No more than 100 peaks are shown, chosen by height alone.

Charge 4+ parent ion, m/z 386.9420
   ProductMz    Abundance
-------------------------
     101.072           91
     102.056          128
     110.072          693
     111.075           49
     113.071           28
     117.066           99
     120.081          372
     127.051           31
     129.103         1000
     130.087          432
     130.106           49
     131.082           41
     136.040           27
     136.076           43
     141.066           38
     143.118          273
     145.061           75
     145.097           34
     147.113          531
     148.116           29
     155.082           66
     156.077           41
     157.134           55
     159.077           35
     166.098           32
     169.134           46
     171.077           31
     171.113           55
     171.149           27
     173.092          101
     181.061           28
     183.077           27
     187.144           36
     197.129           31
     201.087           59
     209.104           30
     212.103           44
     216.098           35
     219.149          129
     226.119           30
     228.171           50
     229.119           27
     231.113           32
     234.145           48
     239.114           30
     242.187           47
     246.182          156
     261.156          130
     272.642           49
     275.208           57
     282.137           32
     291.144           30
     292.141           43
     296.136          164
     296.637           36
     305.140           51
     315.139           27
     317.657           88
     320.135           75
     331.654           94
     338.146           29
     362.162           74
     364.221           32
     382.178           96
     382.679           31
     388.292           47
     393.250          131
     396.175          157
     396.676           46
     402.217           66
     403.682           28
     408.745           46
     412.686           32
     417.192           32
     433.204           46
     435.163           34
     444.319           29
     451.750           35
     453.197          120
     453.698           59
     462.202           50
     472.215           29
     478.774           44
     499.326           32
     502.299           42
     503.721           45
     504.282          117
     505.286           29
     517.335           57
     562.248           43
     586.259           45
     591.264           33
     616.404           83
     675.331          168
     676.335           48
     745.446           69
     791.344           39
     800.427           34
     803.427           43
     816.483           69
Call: EAHDRAENTQFVK 0.99
Modifications: none | Chemical formula: C65H101N21O23 | Calculated monoisotopic mass: 1543.7379 Da | Matched intensity: 62% | Bond coverage: 8 of 12 | Taxon: Mus musculus | Measured neutral mass: 1543.739 Da
Fragment assignments:
mz,ion
129.103,y1-H2O+
110.072,immonium H
147.113,y1+
130.087,y1-NH3+
120.081,immonium F
296.136,b5-H2O++
396.175,b7-H2O++
246.182,y2+
393.250,y3+
261.156,y4++
102.056,a1+
453.197,b8-H2O++
504.282,y4-NH3+
173.092,a2+
331.654,b6-H2O++
101.072,immonium Q
320.135,b3-H2O+
453.698,b8-H2O++ isotope
201.087,b2+
305.140,b5++
462.202,b8++
228.171,y2-H2O+
111.075,immonium H isotope
130.106,y1-H2O+ isotope
396.676,b7-H2O++ isotope
503.721,b9-H2O++
791.344,b7-H2O+
296.637,b5-H2O++ isotope
216.098,internal NT
435.163,b4-H2O+
591.264,b5-H2O+
197.129,y3++
209.104,internal AH
338.146,b3+
505.286,y4-NH3+ isotope
472.215,internal DRAE
148.116,y1+ isotope
183.077,b2-H2O+

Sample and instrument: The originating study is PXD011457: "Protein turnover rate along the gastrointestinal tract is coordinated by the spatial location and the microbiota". The analysed material came from Mus musculus. Experimental condition: fraction: SAX fraction pH 11. Proteolysis: trypsin. These are HCD spectra.